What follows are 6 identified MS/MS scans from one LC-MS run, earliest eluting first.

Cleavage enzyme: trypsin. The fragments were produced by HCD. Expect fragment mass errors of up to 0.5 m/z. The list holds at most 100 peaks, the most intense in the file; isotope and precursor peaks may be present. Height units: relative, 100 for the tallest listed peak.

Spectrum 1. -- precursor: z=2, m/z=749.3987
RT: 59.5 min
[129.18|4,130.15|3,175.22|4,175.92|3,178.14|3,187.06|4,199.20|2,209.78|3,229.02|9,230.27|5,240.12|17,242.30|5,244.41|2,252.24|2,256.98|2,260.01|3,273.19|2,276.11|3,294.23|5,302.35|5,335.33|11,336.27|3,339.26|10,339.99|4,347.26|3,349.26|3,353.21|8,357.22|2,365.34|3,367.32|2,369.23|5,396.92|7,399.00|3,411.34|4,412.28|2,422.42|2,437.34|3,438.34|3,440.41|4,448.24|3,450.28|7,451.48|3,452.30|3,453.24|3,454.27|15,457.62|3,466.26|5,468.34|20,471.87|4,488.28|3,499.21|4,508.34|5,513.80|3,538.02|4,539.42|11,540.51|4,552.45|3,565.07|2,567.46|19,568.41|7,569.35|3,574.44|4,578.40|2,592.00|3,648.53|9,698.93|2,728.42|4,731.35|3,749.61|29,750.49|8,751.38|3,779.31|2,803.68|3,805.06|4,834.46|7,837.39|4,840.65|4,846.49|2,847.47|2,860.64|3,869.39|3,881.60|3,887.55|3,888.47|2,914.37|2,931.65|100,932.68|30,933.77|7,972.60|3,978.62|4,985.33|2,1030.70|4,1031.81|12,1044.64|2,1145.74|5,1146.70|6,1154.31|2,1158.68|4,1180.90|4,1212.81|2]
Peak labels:
mz,ion
931.65,y9
932.68,y9 M+1
468.34,b4
567.46,b5
240.12,b2
539.42,a5
335.33,b3-H2O
229.02,y2-NH3
648.53,y6
353.21,b3
450.28,b4-H2O
568.41,b5 M+1
834.46,y8
1145.74,y11
175.22,y1
1030.70,y10
440.41,a4
347.26,y3
Best hit: [-17.0265]-QKIDVPADSTITAR 99%
Explained intensity: 46%

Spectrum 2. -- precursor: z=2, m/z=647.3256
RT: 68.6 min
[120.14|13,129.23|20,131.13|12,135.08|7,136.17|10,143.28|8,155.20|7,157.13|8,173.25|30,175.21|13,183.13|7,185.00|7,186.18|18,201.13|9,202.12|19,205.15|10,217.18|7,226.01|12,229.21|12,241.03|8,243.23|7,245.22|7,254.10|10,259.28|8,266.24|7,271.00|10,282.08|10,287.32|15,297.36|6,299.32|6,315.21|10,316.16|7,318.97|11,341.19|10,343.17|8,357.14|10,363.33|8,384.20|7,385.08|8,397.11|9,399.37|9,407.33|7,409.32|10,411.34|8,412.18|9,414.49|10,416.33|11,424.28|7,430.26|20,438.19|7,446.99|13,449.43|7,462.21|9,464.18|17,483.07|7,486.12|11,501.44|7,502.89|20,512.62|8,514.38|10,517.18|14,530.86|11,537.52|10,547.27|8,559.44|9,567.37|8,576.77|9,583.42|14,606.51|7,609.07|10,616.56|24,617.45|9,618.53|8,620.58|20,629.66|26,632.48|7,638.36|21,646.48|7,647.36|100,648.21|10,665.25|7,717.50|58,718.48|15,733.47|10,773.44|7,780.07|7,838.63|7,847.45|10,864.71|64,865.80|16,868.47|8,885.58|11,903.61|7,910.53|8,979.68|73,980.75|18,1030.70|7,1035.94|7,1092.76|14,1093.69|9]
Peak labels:
mz,ion
979.68,y8
864.71,y7
717.50,y6
616.56,y5
638.36,p-H2O^2+
430.26,b5
202.12,b3
980.75,y8 M+1
865.80,y7 M+1
287.32,a4
718.48,y6 M+1
1092.76,y9
120.14,imm F
175.21,y1
416.33,y3
315.21,b4
617.45,y5 M+1
559.44,b6-H2O
1093.69,y9 M+1
297.36,b4-H2O
Best hit: SGGLDFTAEQLR 99%
Explained intensity: 33%

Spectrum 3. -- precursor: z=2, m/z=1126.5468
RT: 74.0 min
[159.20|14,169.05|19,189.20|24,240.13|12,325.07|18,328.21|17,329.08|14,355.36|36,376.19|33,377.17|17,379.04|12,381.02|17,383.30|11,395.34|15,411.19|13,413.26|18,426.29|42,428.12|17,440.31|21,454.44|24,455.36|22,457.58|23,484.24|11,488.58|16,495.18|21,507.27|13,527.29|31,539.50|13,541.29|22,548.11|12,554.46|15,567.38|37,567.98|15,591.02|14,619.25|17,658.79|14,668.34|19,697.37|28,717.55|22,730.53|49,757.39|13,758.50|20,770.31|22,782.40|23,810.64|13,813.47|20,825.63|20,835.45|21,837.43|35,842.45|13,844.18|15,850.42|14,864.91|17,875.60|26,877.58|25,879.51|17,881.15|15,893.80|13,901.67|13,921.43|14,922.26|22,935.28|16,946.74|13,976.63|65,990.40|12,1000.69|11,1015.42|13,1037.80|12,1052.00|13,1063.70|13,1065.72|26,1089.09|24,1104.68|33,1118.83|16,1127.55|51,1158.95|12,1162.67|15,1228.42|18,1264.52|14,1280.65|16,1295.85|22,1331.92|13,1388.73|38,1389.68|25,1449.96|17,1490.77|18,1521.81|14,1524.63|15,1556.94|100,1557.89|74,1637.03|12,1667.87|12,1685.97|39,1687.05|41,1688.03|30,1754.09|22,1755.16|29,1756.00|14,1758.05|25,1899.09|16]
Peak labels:
mz,ion
1556.94,y15
1557.89,y15 M+1
976.63,y10
730.53,y14^2+
1687.05,y16 M+1
1685.97,y16
1388.73,y13
567.38,b6
355.36,b4
875.60,y9
1389.68,y13 M+1
454.44,b5
1162.67,y11
159.20,imm W
539.50,a6
1667.87,y16-H2O
Best hit: APADVIEPAPEWTTRPGASTEG 99%
Explained intensity: 28%

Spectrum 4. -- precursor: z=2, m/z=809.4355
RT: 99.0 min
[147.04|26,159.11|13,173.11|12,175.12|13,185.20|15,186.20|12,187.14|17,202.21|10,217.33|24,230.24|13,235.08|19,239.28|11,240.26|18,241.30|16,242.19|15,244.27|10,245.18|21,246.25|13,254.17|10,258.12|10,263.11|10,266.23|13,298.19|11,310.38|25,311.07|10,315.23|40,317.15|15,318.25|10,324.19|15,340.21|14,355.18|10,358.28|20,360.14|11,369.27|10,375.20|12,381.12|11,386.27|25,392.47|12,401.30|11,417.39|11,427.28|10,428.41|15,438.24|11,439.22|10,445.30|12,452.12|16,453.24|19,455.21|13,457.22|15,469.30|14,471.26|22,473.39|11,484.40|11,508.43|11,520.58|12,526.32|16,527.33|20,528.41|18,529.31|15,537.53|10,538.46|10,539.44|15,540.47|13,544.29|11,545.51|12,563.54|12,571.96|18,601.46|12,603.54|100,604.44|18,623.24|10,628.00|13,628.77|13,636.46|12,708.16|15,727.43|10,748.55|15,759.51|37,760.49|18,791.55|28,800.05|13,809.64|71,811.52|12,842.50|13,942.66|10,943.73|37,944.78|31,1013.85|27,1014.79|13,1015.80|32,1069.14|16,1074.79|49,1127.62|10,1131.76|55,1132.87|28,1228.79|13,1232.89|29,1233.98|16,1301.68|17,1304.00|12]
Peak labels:
mz,ion
603.54,y5
1131.76,y11
1074.79,y10
315.23,b3
759.51,y7
1015.80,b11
1232.89,y12
1132.87,y11 M+1
147.04,y1
386.27,b4
358.28,a4
527.33,b6-NH3
604.44,y5 M+1
760.49,y7 M+1
187.14,b2
526.32,b6-H2O
1233.98,y12 M+1
469.30,b5-H2O
842.50,b9-NH3
159.11,a2
1304.00,y13
544.29,b6
298.19,b3-NH3
369.27,b4-NH3
623.24,b7-H2O
Best hit: GEQATGPFAGVPFLVK 99%
Explained intensity: 36%

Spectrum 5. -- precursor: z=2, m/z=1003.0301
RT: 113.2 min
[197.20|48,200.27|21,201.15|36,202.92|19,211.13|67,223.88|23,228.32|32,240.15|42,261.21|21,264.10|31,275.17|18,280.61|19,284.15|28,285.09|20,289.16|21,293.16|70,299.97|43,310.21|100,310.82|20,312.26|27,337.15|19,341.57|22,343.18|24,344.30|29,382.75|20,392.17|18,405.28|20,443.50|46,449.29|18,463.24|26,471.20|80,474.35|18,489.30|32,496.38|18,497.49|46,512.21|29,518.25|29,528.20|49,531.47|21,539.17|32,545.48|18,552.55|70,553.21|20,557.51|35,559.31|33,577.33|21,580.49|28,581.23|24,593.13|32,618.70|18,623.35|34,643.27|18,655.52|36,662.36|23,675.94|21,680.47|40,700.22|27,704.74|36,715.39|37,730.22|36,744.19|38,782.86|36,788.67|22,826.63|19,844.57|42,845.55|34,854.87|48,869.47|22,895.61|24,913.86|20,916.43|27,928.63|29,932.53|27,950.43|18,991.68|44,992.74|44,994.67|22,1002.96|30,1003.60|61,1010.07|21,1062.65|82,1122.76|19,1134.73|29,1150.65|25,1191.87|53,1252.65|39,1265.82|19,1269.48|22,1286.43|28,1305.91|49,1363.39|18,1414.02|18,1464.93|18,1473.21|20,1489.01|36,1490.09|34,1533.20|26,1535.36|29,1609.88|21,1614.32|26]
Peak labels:
mz,ion
1062.65,y10
293.16,b2
1191.87,y11
991.68,y9
844.57,y8
1489.01,b13
1490.09,b13 M+1
489.30,b4
826.63,y8-H2O
392.17,b3
618.70,y6
275.17,b2-H2O
496.38,y9^2+
Best hit: YEVPVIIEAFPETLAGEK 99%
Explained intensity: 15%

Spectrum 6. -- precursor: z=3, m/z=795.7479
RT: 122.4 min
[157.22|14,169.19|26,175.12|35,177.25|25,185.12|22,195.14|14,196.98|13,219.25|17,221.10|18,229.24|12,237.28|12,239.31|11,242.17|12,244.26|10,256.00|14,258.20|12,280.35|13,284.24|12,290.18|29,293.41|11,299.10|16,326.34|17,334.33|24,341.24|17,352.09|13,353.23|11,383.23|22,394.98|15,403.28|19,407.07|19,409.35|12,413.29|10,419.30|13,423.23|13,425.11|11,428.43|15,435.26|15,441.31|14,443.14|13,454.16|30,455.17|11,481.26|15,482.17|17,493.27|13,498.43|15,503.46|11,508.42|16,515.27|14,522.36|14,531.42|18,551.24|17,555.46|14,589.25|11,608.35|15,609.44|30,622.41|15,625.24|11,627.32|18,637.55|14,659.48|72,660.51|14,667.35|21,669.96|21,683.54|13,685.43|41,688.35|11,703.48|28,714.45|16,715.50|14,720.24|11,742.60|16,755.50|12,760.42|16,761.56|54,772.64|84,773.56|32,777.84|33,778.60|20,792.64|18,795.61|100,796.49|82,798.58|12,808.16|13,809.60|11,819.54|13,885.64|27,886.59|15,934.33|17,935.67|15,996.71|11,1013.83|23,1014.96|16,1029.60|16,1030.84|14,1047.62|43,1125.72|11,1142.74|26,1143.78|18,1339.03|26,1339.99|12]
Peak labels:
mz,ion
772.64,y6
659.48,y5
1047.62,b10
175.12,y1
773.56,y6 M+1
290.18,y2
885.64,y7
1339.03,y11
1142.74,y9
1013.83,y8
185.12,b2
669.96,y11^2+
403.28,y3
1143.78,y9 M+1
531.42,y4
1014.96,y8 M+1
622.41,b12^2+
886.59,y7 M+1
157.22,a2 or y1-H2O
660.51,y5 M+1
819.54,b8 or y14^2+
1339.99,y11 M+1
755.50,y6-NH3
1125.72,y9-NH3
996.71,y8-NH3
Best hit: ALEGTEFADLPVEQLIQQLDR 99%
Explained intensity: 31%